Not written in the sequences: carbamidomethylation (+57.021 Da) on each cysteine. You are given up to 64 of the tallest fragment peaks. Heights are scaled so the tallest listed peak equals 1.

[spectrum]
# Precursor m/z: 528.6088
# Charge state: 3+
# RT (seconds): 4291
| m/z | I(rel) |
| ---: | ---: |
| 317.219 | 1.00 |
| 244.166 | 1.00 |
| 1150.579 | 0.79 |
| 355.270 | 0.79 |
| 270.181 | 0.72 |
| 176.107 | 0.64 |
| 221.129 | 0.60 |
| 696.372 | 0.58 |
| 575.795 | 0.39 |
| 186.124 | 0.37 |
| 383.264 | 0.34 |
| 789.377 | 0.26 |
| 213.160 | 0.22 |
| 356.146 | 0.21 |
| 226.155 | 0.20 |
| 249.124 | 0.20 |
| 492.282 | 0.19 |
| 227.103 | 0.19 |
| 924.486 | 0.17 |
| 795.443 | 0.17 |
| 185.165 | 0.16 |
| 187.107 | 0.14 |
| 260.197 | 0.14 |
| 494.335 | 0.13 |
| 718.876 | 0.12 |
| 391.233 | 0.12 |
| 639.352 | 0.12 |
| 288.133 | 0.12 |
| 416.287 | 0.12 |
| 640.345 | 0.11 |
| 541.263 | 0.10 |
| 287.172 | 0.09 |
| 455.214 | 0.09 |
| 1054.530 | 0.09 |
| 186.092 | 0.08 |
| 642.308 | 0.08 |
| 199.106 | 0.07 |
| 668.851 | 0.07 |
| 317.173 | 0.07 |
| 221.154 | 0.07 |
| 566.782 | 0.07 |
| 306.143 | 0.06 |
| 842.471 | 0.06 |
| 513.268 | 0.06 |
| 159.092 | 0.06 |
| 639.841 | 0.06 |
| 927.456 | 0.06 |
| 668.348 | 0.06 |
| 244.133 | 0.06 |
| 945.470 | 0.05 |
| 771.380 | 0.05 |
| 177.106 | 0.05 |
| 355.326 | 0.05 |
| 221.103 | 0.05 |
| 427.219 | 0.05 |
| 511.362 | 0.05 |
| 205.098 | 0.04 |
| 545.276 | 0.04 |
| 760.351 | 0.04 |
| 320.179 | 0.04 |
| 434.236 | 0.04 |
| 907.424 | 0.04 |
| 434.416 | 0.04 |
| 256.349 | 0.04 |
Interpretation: FTGKPEEVGFTFPK (confident, 99%)
PTMs: none
Formula: C76H110N16O21
Mass error: +0.9 ppm
Share of listed intensity explained: 53%
Cleavages seen: 11 of 13
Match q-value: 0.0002
From protein: Long-chain-fatty-acid--CoA ligase (RvY_04290-1, A0A1D1UXZ7)
Interpreted peaks: 244.17 [y2]; 391.23 [y3]; 492.28 [y4]; 639.35 [y5]; 320.18 [y5²⁺]; 696.37 [y6]; 795.44 [y7]; 924.49 [y8]; 1150.58 [y10]; 575.80 [y10²⁺]; 639.84 [y11²⁺]; 668.35 [y12²⁺]; 718.88 [y13²⁺]; 249.12 [b2]; 306.14 [b3]; 434.24 [b4]; 789.38 [b7]; 945.47 [b9]; 226.16 [y2-H2O]; 288.13 [b3-H2O]; 927.46 [b9-H2O]; 221.13 [a2]; 186.12 [GK internal]; 199.11 [PE-CO internal]; 205.10 [GF internal]; 227.10 [PE internal]; 287.17 [TGK internal]; 356.15 [PEE internal]; 455.21 [PEEV internal]; 668.85 [y12²⁺ 13C]

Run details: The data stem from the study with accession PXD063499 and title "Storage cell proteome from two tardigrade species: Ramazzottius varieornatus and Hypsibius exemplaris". Species in the dataset: Ramazzottius varieornatus and Hypsibius exemplaris. Sample conditions: material: storage cells; treatment: starved 48 h. Digestion was done with trypsin. Tandem mass spectra were obtained on Orbitrap Exploris 480 by means of HCD fragmentation.